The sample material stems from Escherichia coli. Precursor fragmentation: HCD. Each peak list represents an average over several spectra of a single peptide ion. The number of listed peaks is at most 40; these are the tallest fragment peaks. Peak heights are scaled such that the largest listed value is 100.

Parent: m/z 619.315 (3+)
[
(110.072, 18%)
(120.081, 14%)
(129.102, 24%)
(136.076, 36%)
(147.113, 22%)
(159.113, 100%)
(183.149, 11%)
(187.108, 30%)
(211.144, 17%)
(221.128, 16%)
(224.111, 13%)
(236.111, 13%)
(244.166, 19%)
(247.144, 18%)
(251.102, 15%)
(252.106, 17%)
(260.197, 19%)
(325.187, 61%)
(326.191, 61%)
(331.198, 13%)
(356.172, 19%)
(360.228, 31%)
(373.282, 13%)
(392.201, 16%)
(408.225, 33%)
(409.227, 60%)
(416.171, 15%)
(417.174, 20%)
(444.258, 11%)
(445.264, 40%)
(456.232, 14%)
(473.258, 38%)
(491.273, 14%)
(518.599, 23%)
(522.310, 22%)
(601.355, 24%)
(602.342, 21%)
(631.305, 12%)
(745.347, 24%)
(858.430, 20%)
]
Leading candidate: SVAFHLNTQLNNGESPK
Confidence: 90%
Modifications: none
Molecular formula: C80H126N24O27
Calculated mass: 1854.9224 Da
Intensity explained: 31%
Organism: Escherichia coli
Order not shown by the fragments: S1-V2, A3-Q9, N12-E14
Fragment matches:
110.072 → Imm-H
120.081 → Imm-F
129.102 → y1-18
147.113 → y1
159.113 → a2
187.108 → b2
244.166 → y2
331.198 → y3
356.172 → internal-AFH
631.305 → y6
745.347 → y7
858.430 → y8